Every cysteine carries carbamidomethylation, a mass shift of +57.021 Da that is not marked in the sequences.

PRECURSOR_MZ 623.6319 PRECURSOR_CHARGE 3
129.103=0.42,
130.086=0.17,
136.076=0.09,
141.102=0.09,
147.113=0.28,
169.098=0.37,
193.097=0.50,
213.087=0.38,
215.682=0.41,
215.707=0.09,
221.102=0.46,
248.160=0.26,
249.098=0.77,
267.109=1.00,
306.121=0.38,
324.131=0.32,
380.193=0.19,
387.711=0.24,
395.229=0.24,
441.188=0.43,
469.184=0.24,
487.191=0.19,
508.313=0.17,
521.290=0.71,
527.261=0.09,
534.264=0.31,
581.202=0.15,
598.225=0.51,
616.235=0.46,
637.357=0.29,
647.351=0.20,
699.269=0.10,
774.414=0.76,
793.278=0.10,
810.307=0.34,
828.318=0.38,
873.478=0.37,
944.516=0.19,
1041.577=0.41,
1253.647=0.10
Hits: {"EHGYEPDPAVHEIFTK": "99%"}
Mods: none
Molecular formula: C85H121N21O27
Calculated mass: 1867.8741 Da
Precursor mass error: -0.1 ppm
Matched intensity: 83%
Cleavages seen: 13 of 15
Organism: Streptococcus mutans
Explained peaks: 129.10 = y1-H2O, 130.09 = y1-NH3, 136.08 = imm Y, 141.10 = int(PA-CO), 147.11 = y1, 169.10 = int(PA), 213.09 = int(PD), 248.16 = y2, 249.10 = b2-H2O, 267.11 = b2, 306.12 = b3-H2O, 324.13 = b3, 380.19 = int(HEI), 387.71 = y6 2+, 395.23 = y3, 469.18 = b4-H2O, 487.19 = b4, 508.31 = y4, 521.29 = y9 2+, 527.26 = int(HEIF), 534.26 = int(PAVHE), 598.23 = b5-H2O, 616.24 = b5, 637.36 = y5, 647.35 = int(PAVHEI), 774.41 = y6, 810.31 = b7-H2O, 828.32 = b7, 873.48 = y7, 944.52 = y8, 1041.58 = y9, 1253.65 = y11

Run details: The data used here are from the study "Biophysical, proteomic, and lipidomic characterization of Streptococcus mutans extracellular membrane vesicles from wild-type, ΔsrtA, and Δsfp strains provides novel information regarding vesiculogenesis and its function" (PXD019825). The sample material stems from Streptococcus mutans serotype C. Sample details: material: cytoplasmic membrane; medium: Terleckyj defined medium; genotype: srtA deletion. The digestion used trypsin. MS instrument: Q Exactive HF.